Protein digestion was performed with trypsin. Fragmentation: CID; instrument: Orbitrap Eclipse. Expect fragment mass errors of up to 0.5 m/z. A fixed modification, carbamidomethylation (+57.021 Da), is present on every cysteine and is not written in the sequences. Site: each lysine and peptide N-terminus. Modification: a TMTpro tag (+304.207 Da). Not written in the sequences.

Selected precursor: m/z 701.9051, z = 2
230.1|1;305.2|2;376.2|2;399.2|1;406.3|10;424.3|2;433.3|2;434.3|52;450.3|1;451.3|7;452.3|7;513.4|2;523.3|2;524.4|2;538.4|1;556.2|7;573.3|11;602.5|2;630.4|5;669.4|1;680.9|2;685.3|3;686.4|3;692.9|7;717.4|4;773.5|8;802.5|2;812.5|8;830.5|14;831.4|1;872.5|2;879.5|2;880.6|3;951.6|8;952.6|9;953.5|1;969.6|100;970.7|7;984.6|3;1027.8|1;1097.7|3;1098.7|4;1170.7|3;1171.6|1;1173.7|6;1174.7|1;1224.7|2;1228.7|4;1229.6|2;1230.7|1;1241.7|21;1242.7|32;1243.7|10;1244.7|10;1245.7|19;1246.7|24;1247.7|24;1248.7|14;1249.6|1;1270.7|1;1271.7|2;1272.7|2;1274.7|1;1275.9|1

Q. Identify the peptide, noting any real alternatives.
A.
- EPVSLPGIMR: very high, 99%

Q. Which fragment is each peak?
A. 406.3: a1, 434.3: b1, 513.4: b2-H2O, 556.2: y5-NH3, 573.3: y5, 602.5: a3, 630.4: b3, 692.9: parent-H2O++, 717.4: b4, 773.5: y7, 812.5: b5-H2O, 830.5: b5, 831.4: b5 M+1, 951.6: y9-H2O, 952.6: y9-NH3, 953.5: y9-NH3 M+1, 969.6: y9, 970.7: y9 M+1, 984.6: b7, 1097.7: b8, 1228.7: b9, 1229.6: b9 M+1

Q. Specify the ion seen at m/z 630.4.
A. At m/z 630.4 the ion is b3, which denotes the first 3 residues (EPV), charge 1+.

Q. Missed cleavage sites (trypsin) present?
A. There are none.

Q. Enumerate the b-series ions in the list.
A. b1, b3, b4, b5, b7, b8 and b9.